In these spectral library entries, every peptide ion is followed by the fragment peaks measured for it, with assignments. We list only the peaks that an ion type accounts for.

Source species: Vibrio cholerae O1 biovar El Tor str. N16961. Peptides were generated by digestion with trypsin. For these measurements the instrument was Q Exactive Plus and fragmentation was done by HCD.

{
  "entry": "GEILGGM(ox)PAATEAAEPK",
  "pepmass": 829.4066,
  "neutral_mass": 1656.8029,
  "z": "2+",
  "mz": [129.101,147.112,187.070,199.180,201.086,227.175,228.133,244.164,262.084,272.122,272.157,300.154,355.198,375.170,413.242,515.280,610.314,656.300,674.313,679.828,745.366,797.400,816.405,887.445,984.497,1124.549,1131.518,1181.578,1188.557,1245.575,1358.645],
  "intensity": [12,9,25,10,4,3,4,23,8,11,7,44,4,13,3,4,11,4,4,4,10,4,11,3,100,4,8,27,14,44,3],
  "label": ["y1-H2O","y1","b2","internal IL-CO","internal EA","internal IL","internal LGG","y2","internal GGM(ox)","internal EAA","a3","b3","y3-H2O","internal LGGM(ox)","b4","y5","b7-CH4SO","b7-H2O","b7","y14++","y7","prec-CH4SO++","y8","y9","y10","y12-CH4SO","y11","y13-CH4SO","y12","y13","y14"]
}
How sure: 99%

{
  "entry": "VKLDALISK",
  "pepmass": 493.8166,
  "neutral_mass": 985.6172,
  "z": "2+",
  "mz": [129.102,130.086,147.112,211.143,228.170,234.143,300.152,347.226,413.237,444.283,531.347,646.369,759.457],
  "intensity": [100,4,12,3,10,12,9,5,4,3,4,11,47],
  "label": ["y1-H2O","y1-NH3","y1","b2-NH3","b2","y2","internal LDA","y3","internal LDAL","y8++","y5","y6","y7"]
}
How sure: 99%